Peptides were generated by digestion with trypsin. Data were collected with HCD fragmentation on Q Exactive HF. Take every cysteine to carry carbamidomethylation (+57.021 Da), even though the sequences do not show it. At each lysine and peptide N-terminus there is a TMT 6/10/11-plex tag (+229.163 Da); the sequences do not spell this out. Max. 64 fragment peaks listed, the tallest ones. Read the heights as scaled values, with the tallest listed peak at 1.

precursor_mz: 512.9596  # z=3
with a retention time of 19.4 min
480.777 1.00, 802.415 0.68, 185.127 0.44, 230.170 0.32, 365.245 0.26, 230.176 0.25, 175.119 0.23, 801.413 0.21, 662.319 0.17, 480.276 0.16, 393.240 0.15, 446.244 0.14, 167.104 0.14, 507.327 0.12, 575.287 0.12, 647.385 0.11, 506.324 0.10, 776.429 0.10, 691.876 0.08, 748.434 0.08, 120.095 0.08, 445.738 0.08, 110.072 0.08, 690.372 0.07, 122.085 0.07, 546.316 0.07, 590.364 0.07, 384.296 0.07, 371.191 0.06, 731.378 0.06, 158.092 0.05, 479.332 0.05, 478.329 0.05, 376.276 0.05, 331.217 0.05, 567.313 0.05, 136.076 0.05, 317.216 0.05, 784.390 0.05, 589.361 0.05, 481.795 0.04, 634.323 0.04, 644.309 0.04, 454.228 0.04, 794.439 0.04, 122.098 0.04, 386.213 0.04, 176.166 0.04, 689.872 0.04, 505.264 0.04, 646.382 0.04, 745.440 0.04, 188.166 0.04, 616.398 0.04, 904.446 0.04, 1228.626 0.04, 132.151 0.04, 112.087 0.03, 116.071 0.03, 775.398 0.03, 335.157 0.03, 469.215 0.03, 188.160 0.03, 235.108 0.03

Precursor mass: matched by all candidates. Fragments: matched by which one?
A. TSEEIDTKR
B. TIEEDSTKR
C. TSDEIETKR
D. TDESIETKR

D (TDESIETKR). How many b and y ions does each candidate match? 4 for A, 4 for B, 6 for C and 10 for D.

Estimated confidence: very strong
Ion assignments: y1 +R (175.119), y3 2+ +TK (317.216), y6 2+ +SIE (481.795), y7 2+ +E (546.316), b1 +T (331.217), b2 +D (446.244), b3 +E (575.287), b4 +S (662.319), b5 +I (775.398), b6 +E (904.446), y1-NH3 (158.092), y3-NH3 (616.398), y4-NH3 (745.440), b4-H2O (644.309), a4 (634.323), immonium R-NH3 (112.087), whole tag (230.170)